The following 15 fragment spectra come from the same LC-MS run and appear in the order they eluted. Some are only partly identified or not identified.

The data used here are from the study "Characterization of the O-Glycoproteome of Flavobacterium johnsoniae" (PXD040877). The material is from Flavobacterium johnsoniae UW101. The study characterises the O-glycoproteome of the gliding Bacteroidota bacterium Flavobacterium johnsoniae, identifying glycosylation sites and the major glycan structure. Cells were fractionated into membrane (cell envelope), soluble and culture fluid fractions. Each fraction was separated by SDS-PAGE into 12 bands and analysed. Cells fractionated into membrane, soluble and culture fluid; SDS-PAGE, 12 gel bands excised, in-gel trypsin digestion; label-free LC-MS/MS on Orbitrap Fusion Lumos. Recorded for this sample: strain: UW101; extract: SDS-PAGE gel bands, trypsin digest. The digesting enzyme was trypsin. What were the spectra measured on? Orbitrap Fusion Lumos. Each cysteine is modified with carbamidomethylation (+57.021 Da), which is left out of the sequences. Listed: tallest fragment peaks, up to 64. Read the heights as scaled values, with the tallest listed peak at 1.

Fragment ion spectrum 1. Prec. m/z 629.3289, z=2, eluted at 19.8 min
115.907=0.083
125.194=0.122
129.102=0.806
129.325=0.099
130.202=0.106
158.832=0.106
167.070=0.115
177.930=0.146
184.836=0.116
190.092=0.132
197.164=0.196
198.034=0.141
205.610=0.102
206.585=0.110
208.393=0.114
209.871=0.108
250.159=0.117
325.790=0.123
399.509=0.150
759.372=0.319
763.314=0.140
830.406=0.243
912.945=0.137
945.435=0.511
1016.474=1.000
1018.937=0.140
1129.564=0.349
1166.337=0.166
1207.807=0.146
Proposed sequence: KIADANEAAAQR, strong, 90%
Monoisotopic mass: 1256.6473 Da | Cleavages seen: 5 of 11 | Protein: Helicase HerA-like C-terminal domain-containing protein (Fjoh_0494, A5FMP5) | Order not shown by the fragments: N6-R12
Ions assigned: y7 = 759.372, y8 = 830.406, y9 = 945.435, y10 = 1016.474, y11 = 1129.564

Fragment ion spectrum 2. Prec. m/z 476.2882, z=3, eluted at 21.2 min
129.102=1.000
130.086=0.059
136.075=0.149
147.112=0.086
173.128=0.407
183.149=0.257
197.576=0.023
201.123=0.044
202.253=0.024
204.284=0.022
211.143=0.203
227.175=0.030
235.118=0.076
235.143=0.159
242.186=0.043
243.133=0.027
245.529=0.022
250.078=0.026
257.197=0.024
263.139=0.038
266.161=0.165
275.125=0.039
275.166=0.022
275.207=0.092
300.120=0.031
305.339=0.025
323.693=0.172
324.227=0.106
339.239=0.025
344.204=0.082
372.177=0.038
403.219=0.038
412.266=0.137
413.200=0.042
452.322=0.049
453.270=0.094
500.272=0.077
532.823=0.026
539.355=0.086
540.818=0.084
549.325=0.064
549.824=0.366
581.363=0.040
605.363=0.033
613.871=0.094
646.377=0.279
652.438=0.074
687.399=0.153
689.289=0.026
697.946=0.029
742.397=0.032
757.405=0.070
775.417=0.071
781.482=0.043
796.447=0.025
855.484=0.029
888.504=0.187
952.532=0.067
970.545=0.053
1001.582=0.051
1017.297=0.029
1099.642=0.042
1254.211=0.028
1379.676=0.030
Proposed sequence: SLKPLLEPHHKK, very strong, 99%
Monoisotopic mass: 1425.8456 Da | Cleavages seen: 10 of 11 | Protein: Shikimate dehydrogenase substrate binding, N-terminal domain protein (Fjoh_2589, A5FGQ5) | Order not shown by the fragments: S1-L2
Ions assigned: y1-H2O = 129.102, y1-NH3 = 130.086, y1 = 147.112, a2 = 173.128, int(PL-CO) = 183.149, b2 = 201.123, int(PL) = 211.143, int(LL) = 227.175, int(PH) = 235.118, int(LK) = 242.186, int(LE) = 243.133, y2-H2O = 257.197, int(HK) = 266.161, int(HH) = 275.125, y4^2 = 275.166, y2 = 275.207, y5^2 = 323.693, int(PLL) = 324.227, int(LKP) = 339.239, int(PHH) = 372.177, int(HHK) = 403.219, y3 = 412.266, int(LKPL) = 452.322, int(PLLE) = 453.270, int(PHHK) = 500.272, b5 = 539.355, y9-H2O^2 = 540.818, y4 = 549.325, y9^2 = 549.824, y10-NH3^2 = 605.363, y10^2 = 613.871, y5 = 646.377, b6 = 652.438, y6-H2O = 757.405, y6 = 775.417, b7 = 781.482, y7 = 888.504, y8 = 1001.582

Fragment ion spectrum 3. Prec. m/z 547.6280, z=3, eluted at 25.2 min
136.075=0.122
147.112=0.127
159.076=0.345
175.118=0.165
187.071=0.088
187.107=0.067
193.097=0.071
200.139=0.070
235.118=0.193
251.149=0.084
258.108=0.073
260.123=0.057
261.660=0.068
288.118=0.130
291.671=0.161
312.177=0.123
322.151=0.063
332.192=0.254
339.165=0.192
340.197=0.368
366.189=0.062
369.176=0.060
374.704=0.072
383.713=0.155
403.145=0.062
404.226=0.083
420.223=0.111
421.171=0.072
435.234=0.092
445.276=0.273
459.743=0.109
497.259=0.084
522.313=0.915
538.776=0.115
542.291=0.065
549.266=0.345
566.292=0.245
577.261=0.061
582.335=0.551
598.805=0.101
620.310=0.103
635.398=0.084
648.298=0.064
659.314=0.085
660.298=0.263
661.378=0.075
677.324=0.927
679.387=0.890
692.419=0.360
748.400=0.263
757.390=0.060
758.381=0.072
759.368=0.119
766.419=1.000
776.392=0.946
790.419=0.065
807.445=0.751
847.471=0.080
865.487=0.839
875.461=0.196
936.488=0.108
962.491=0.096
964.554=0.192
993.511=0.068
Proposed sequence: KAGYEQVVSPHIGQK, very strong, 99%
Monoisotopic mass: 1639.8682 Da | Cleavages seen: 11 of 14 | Protein: Threonine--tRNA ligase (thrS, A5FP01) | Order not shown by the fragments: K1-A2, G3-Y4, G13-Q14
Ions assigned: immonium Y = 136.075, y1 = 147.112, int(VS) = 187.107, b2 = 200.139, int(PH) = 235.118, int(HI) = 251.149, int(EQ) = 258.108, y5^2 = 291.671, int(SPH) = 322.151, y3 = 332.192, b6^2 = 339.165, y6^2 = 340.197, y7-H2O^2 = 374.704, y7^2 = 383.713, b4 = 420.223, int(YEQ) = 421.171, int(SPHI) = 435.234, y4 = 445.276, b5 = 549.266, y5 = 582.335, b11^2 = 598.805, b6-H2O = 659.314, b6-NH3 = 660.298, b6 = 677.324, y6 = 679.387, a7 = 748.400, b7-H2O = 758.381, b7-NH3 = 759.368, y7 = 766.419, b7 = 776.392, y8-H2O = 847.471, y8 = 865.487, b8 = 875.461, b9 = 962.491, y9 = 964.554

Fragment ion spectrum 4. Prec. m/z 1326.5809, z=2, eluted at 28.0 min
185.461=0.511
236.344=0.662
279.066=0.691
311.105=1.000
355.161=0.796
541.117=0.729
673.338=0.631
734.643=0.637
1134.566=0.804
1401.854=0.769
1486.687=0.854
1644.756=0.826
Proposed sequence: YM[Oxidation]QTPQENASGYDQNSPINHVDK, weak, 60%
Ions assigned: b2 = 311.105, int(PQE) = 355.161, y10-NH3 = 1134.566, y13 = 1486.687, y15 = 1644.756

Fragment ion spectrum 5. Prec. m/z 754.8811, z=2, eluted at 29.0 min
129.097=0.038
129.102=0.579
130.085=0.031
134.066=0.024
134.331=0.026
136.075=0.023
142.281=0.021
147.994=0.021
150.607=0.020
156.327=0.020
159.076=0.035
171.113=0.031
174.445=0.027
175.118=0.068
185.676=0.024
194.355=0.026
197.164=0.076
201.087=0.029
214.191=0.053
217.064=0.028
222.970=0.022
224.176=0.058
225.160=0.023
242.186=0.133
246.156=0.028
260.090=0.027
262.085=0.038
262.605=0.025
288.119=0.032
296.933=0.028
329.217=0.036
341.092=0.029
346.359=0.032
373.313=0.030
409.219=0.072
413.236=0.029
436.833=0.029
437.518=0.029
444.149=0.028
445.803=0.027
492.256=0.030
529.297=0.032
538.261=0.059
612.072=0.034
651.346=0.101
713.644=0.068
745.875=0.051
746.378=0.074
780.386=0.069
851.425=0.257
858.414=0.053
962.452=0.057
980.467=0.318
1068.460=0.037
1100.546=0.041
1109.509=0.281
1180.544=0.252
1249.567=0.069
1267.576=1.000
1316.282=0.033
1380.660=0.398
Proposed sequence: KLSAEEAEIEYAR, very strong, 99%
Monoisotopic mass: 1507.7518 Da | Cleavages seen: 12 of 12 | Protein: Trigger factor, N-terminal domain protein (Fjoh_1701, A5FJ86) | Order not shown by the fragments: none
Ions assigned: immonium Y = 136.075, int(SA) = 159.076, y1 = 175.118, int(AE) = 201.087, a2 = 214.191, b2-H2O = 224.176, b2-NH3 = 225.160, b2 = 242.186, y2 = 246.156, int(SAE) = 288.119, b3 = 329.217, y3 = 409.219, b5 = 529.297, y4 = 538.261, y5 = 651.346, precursor-H2O^2 = 745.875, precursor-H2O^2 isotope = 746.378, y6 = 780.386, y7 = 851.425, b8 = 858.414, y8-H2O = 962.452, y8 = 980.467, b10 = 1100.546, y9 = 1109.509, y10 = 1180.544, y11-H2O = 1249.567, y11 = 1267.576, y12 = 1380.660

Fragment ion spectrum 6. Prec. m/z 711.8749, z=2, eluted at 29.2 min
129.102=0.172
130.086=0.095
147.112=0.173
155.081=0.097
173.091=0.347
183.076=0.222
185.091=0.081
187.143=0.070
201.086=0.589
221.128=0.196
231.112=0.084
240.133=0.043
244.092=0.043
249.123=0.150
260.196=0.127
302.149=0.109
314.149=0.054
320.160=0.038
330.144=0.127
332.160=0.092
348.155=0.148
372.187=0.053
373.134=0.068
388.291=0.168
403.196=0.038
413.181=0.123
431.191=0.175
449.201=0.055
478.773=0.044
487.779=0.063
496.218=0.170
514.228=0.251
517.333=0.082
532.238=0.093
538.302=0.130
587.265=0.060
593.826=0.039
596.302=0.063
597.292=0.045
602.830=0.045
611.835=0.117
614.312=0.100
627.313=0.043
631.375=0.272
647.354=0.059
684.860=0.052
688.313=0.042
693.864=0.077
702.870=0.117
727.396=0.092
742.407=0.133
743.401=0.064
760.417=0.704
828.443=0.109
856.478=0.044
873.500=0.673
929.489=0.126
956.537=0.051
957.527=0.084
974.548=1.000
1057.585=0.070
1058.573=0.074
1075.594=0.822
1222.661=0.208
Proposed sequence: EAFTTIENEKIK, very strong, 99%
Monoisotopic mass: 1421.7402 Da | Cleavages seen: 11 of 11 | Protein: Membrane protein insertase YidC (yidC, A5FHA5) | Order not shown by the fragments: none
Ions assigned: y1-H2O = 129.102, y1-NH3 = 130.086, y1 = 147.112, a2 = 173.091, b2-H2O = 183.076, b2 = 201.086, int(FT-CO) = 221.128, int(FT-H2O) = 231.112, int(EN) = 244.092, int(FT) = 249.123, y2 = 260.196, a3 = 320.160, b3-H2O = 330.144, b3 = 348.155, int(NEK) = 372.187, int(ENE) = 373.134, y3 = 388.291, b4-H2O = 431.191, b4 = 449.201, y8-H2O^2 = 478.773, y8^2 = 487.779, y4 = 517.333, b5-H2O = 532.238, y9^2 = 538.302, y10-H2O^2 = 602.830, y10^2 = 611.835, y5 = 631.375, y11^2 = 647.354, precursor-H2O^2 = 702.870, y6-H2O = 742.407, y6 = 760.417, y7-NH3 = 856.478, y7 = 873.500, y8-H2O = 956.537, y8-NH3 = 957.527, y8 = 974.548, y9-H2O = 1057.585, y9-NH3 = 1058.573, y9 = 1075.594, y10 = 1222.661

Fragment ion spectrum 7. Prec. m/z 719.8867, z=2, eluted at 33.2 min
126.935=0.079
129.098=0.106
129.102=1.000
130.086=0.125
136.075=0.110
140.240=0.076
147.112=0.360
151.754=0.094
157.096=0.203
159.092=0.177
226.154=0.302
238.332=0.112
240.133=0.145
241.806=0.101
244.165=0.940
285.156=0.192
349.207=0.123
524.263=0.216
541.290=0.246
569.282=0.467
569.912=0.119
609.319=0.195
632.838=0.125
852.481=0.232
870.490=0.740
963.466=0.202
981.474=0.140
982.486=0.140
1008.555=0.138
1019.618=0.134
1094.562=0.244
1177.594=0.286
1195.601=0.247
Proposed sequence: GVQFHPESVLTPK, very strong, 99%
Monoisotopic mass: 1437.7616 Da | Cleavages seen: 7 of 12 | Protein: Anthranilate synthase, component II (Fjoh_4892, A5FA85) | Order not shown by the fragments: G1-V2, F4-H5, P6-V9
Ions assigned: a2 = 129.102, y1-NH3 = 130.086, y1 = 147.112, b2 = 157.096, y2-H2O = 226.154, y2 = 244.165, b3 = 285.156, a5 = 541.290, b5 = 569.282, y11-H2O^2 = 632.838, y8-H2O = 852.481, y8 = 870.490, b9-H2O = 963.466, b9 = 981.474, b10 = 1094.562, b11-H2O = 1177.594, b11 = 1195.601

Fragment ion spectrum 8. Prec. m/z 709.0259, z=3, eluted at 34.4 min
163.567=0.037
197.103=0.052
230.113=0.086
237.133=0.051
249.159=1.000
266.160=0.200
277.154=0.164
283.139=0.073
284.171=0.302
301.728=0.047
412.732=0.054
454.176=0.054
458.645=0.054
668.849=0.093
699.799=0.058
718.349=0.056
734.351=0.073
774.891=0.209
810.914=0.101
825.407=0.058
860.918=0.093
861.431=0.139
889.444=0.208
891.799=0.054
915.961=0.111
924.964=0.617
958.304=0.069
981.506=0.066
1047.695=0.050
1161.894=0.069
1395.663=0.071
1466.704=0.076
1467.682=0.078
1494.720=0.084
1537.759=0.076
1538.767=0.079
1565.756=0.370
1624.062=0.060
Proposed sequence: YIAGTAPDATRYYGELVHK, strong, 90%
Monoisotopic mass: 2124.0640 Da | Cleavages seen: 6 of 18 | Protein: Succinate dehydrogenase (Or fumarate reductase) cytochrome b subunit, b558 family (Fjoh_0677, A5FM53) | Order not shown by the fragments: G4-A6, P7-D8, A9-V17, H18-K19
Ions assigned: int(AGT) = 230.113, int(VH) = 237.133, a2 = 249.159, y2-H2O = 266.160, b2 = 277.154, y2 = 284.171, y11^2 = 668.849, y13^2 = 774.891, y16^2 = 889.444, y17-H2O^2 = 915.961, y17^2 = 924.964, y18^2 = 981.506

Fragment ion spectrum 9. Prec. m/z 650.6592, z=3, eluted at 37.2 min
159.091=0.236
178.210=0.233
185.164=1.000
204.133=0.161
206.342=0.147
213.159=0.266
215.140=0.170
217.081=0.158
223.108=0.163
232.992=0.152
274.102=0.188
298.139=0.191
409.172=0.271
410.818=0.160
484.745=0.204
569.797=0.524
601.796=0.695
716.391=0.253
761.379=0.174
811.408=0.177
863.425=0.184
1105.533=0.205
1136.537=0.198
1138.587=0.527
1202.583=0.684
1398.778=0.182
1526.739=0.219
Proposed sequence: VISEGYVPPIHDFTM[Oxidation]TK, strong, 90%
Monoisotopic mass: 1948.9605 Da | Cleavages seen: 4 of 16 | Protein: DoxX family protein (Fjoh_3499, A5FE57) | Order not shown by the fragments: V1-I2, S3-E4, G5-V7, P9-K17
Ions assigned: a2 = 185.164, b2 = 213.159, int(SEG) = 274.102, y10-CH4SO^2 = 569.797, y10^2 = 601.796, y13^2 = 761.379, y9 = 1105.533, y10-CH4SO = 1138.587, y10 = 1202.583

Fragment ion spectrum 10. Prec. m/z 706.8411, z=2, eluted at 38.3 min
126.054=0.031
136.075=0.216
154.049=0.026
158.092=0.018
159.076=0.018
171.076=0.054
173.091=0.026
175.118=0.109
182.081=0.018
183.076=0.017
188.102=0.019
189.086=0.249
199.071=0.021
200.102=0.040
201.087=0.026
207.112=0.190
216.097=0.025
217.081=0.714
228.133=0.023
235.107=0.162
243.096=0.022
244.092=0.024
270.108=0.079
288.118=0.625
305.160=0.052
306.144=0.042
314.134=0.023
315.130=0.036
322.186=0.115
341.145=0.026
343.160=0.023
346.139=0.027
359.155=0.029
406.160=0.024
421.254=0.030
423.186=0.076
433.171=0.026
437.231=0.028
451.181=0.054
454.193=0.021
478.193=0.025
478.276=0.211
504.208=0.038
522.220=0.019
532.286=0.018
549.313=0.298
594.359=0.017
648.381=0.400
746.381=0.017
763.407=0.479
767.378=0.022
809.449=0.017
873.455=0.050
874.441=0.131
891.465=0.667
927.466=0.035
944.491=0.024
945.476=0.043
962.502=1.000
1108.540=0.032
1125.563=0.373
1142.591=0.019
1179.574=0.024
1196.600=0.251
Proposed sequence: SEAYAQDVAGVFR, very strong, 99%
Monoisotopic mass: 1411.6732 Da | Cleavages seen: 11 of 12 | Protein: SprE (sprE, A1E5T9) | Order not shown by the fragments: S1-E2
Ions assigned: immonium Y = 136.075, y1-NH3 = 158.092, int(EA-CO) = 173.091, y1 = 175.118, int(EA-H2O) = 183.076, a2 = 189.086, b2-H2O = 199.071, int(AQ) = 200.102, int(EA) = 201.087, int(AY-CO) = 207.112, int(QD-CO) = 216.097, b2 = 217.081, int(VAG) = 228.133, int(AY) = 235.107, int(QD) = 244.092, b3-H2O = 270.108, b3 = 288.118, y2-NH3 = 305.160, int(AYA) = 306.144, int(AQD) = 315.130, y2 = 322.186, int(QDV) = 343.160, y3 = 421.254, a4 = 423.186, b4-H2O = 433.171, y8-H2O^2 = 437.231, b4 = 451.181, int(YAQD) = 478.193, y4 = 478.276, b5-H2O = 504.208, b5 = 522.220, y5-NH3 = 532.286, y5 = 549.313, y6 = 648.381, y7-NH3 = 746.381, y7 = 763.407, y8-H2O = 873.455, y8-NH3 = 874.441, y8 = 891.465, y9-H2O = 944.491, y9-NH3 = 945.476, y9 = 962.502, y10-NH3 = 1108.540, y10 = 1125.563, y11-NH3 = 1179.574, y11 = 1196.600

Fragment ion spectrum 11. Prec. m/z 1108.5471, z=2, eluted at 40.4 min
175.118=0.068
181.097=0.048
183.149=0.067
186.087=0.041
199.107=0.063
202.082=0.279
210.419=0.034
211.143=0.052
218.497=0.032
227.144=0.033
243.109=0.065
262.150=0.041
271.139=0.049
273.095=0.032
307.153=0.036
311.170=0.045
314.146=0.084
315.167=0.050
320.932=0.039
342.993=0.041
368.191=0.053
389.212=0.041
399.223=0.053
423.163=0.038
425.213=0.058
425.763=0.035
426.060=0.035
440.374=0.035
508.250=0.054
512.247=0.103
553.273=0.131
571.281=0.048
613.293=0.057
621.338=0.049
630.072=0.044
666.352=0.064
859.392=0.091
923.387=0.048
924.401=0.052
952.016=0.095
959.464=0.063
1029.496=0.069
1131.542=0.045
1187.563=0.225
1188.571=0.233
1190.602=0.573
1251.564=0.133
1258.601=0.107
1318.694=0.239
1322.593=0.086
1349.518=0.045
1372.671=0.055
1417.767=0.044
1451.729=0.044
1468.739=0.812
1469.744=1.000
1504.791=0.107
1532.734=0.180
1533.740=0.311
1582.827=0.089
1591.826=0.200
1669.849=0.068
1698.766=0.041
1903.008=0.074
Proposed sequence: LAGGQGSLPLAGTAVYM[Oxidation]TSYSR, strong, 90%
Monoisotopic mass: 2215.0943 Da | Cleavages seen: 11 of 21 | Protein: Phosphoribosylformylglycinamidine synthase (purL, A5FAQ1) | Order not shown by the fragments: L1-G4, Q5-S7, P9-L10, G12-V15, Y16-M17
Ions assigned: y1 = 175.118, y2 = 262.150, y3 = 425.213, y4 = 512.247, b7-H2O = 553.273, b7 = 571.281, y5 = 613.293, b8-H2O = 666.352, y7-CH4SO = 859.392, y7 = 923.387, y18^2 = 959.464, y9-CH4SO = 1029.496, y11-CH4SO = 1187.563, y11-CH4SO isotope = 1188.571, y11 = 1251.564, y12-CH4SO = 1258.601, y12 = 1322.593, y14-CH4SO = 1468.739, y14-CH4SO isotope = 1469.744, y14 = 1532.734, y14 isotope = 1533.740

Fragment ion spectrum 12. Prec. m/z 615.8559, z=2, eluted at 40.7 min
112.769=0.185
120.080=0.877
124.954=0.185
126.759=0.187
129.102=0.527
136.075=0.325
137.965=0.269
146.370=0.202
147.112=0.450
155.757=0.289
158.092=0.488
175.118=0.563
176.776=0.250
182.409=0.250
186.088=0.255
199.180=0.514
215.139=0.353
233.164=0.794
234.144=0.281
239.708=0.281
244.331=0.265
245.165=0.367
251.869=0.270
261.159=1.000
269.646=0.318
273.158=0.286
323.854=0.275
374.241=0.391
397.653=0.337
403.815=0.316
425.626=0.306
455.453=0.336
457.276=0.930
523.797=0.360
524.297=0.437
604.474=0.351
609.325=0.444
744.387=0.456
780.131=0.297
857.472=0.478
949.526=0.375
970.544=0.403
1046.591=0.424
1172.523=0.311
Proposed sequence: FLIITGEPGVGK, strong, 90%
Monoisotopic mass: 1229.7020 Da | Cleavages seen: 5 of 11 | Protein: Novel STAND NTPase 3 domain-containing protein (Fjoh_3532, A5FE28) | Order not shown by the fragments: F1-L2, T5-E7, P8-G11
Ions assigned: immonium F = 120.080, y1-H2O = 129.102, y1 = 147.112, a2 = 233.164, b2 = 261.159, b3 = 374.241, y5 = 457.276, y8 = 744.387, y9 = 857.472, y10 = 970.544

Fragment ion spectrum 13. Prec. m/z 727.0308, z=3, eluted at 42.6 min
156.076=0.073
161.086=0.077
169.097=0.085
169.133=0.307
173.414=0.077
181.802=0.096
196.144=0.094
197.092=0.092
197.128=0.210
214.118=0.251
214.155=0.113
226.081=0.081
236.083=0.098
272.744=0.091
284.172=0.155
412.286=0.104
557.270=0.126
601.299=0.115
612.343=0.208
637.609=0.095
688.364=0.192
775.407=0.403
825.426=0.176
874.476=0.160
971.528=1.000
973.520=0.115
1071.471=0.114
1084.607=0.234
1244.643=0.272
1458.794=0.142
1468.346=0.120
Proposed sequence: VNEGSSFTLCLPVYGSAIHK, strong, 90%
Monoisotopic mass: 2178.0779 Da | Cleavages seen: 8 of 19 | Protein: histidine kinase (Fjoh_3354, A5FEK4) | Order not shown by the fragments: V1-N2, E3-L9, G15-I18, H19-K20
Ions assigned: int(PV-CO) = 169.133, b2-NH3 = 197.092, int(PV) = 197.128, b2 = 214.118, y2 = 284.172, y6 = 612.343, y7 = 775.407, y8 = 874.476, y9 = 971.528, y10 = 1084.607, y11 = 1244.643

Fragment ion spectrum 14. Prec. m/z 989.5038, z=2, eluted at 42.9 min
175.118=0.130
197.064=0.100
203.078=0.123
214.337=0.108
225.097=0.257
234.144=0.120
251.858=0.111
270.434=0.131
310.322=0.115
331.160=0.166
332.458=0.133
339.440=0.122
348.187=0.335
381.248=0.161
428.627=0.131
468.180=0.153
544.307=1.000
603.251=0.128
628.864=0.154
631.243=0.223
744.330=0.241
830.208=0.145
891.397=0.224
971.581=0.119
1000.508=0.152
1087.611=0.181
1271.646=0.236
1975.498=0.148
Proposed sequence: HSENYIFPAVLYPVNSK, very strong, 99%
Monoisotopic mass: 1976.9996 Da | Cleavages seen: 9 of 16 | Protein: Aldehyde dehydrogenase (Fjoh_4869, A5FA99) | Order not shown by the fragments: H1-S2, E3-N4, P8-L11, P13-V14, S16-K17
Ions assigned: b2 = 225.097, y2 = 234.144, y3-NH3 = 331.160, y3 = 348.187, int(PAVL) = 381.248, b4 = 468.180, y5 = 544.307, a5 = 603.251, b5 = 631.243, b6 = 744.330, b7 = 891.397, y10 = 1087.611, b11 = 1271.646

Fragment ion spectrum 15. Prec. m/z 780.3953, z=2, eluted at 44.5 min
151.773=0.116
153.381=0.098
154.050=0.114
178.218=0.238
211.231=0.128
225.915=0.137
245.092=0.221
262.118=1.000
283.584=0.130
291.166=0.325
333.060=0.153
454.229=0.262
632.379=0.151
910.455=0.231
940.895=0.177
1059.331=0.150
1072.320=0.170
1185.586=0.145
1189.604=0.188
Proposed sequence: FNIFQLNQTYSGK, strong, 90%
Monoisotopic mass: 1558.7780 Da | Cleavages seen: 5 of 12 | Protein: Candidate maltose phosphorylase Glycoside hydrolase family 65 (Fjoh_1401, A5FK38) | Order not shown by the fragments: F1-N2, F4-Q5, L6-T9, S11-K13
Ions assigned: b2-NH3 = 245.092, b2 = 262.118, y3 = 291.166, y4 = 454.229, y8 = 910.455, y10 = 1185.586